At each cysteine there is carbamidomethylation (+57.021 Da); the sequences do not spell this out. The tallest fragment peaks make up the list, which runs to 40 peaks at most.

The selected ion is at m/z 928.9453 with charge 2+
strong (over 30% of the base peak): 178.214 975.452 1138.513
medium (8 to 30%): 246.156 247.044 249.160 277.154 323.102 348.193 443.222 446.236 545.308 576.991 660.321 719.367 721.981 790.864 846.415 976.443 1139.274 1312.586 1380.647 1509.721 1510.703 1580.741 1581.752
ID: YLAEK(+114.04)YEWDVAEAR - confident, 99%
Mods: a diglycine remnant of ubiquitin on K5 | Theoretical neutral mass: 1855.8741 Da | Precursor error: +1.1 ppm | Bond coverage: 10 of 13 | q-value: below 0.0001 | From protein: Elongation factor 2 (EEF2, P13639) | Position in protein: 634-647 | Neutral mass: 1855.876 Da
Peaks accounted for: 246.156: y2 | 249.160: a2 | 277.154: b2 | 348.193: b3 | 443.222: internal-AEK(+114.04) | 446.236: y4 | 545.308: y5 | 660.321: y6 | 719.367: b5 | 790.864: y12^2 | 846.415: y7 | 975.452: y8 | 1138.513: y9 | 1312.586: b9 | 1380.647: y10 | 1509.721: y11 | 1580.741: y12 | 1581.752: y12 M+1

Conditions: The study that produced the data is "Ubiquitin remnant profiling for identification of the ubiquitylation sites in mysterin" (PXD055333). Sample: Homo sapiens. The sample: strain: HEK293T; material: cells; genotype: mysterin ATPase mutant (K2426A/K2775A) overexpression; extract: K-ε-GG ubiquitin remnant peptide enrichment. Protease for the digest: trypsin. Note that the data were acquired on Orbitrap Fusion Lumos with HCD fragmentation.